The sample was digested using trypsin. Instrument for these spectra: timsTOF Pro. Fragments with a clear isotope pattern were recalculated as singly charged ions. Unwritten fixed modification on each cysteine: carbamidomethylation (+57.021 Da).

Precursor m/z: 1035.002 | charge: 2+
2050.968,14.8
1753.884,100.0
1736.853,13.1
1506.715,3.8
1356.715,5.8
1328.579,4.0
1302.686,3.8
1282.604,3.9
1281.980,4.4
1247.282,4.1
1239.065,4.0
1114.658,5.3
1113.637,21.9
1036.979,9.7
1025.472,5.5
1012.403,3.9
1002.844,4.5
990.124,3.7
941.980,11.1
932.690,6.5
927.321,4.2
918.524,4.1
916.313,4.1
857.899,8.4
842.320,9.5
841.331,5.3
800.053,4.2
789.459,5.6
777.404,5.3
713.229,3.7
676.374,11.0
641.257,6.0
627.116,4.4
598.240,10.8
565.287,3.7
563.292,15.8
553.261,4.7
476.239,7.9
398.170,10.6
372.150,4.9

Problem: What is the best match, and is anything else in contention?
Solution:
#1 GEEPGQDQDPVQLLSGFPR (almost certain, 99%)

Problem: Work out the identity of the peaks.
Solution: 372.150 = QDQ internal | 563.292 = y5 | 598.240 = b6 | 676.374 = y6 | 789.459 = y7 | 841.331 = b8 | 1113.637 = y10 | 1356.715 = y12 | 1506.715 = b14 | 1736.853 = y16-NH3 | 1753.884 = y16

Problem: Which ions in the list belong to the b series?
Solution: b6, b8 and b14.